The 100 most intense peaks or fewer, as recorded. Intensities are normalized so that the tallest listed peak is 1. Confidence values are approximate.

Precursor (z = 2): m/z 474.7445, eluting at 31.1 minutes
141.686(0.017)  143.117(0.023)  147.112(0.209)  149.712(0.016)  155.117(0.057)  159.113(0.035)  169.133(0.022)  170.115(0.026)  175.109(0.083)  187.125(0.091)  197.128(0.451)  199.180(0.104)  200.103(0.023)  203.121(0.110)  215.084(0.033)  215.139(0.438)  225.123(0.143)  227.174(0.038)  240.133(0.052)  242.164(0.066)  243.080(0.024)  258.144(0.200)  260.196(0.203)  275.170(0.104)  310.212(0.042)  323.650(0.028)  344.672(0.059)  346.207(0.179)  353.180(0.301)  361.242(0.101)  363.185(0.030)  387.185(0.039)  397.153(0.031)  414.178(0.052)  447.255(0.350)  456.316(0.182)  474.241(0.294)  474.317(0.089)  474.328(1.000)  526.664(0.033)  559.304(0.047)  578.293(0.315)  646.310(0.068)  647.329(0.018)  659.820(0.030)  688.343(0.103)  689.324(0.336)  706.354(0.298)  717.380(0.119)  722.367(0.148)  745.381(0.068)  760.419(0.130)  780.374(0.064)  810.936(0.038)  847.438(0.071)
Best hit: ELQMTAQK
Reliability: 99%
Modified residues: none | Share of listed intensity explained: 42% | Bonds covered: 6 of 7 | Neutral mass: 947.474 Da | Stretches of unproven order: E1-L2
Fragment matches: 147.112 y1 | 200.103 AQ internal | 215.139 a2 | 225.123 b2-H2O | 258.144 y2-NH3 | 275.170 y2 | 344.672 y6-H2O 2+ | 346.207 y3 | 353.180 b3-H2O | 447.255 y4 | 578.293 y5 | 688.343 y6-H2O | 689.324 y6-NH3 | 706.354 y6

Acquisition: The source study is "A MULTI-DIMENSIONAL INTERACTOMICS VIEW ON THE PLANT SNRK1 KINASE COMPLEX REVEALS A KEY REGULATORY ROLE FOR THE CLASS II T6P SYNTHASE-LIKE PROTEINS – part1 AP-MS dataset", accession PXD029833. Derived from Arabidopsis thaliana. Protease for the digest: trypsin.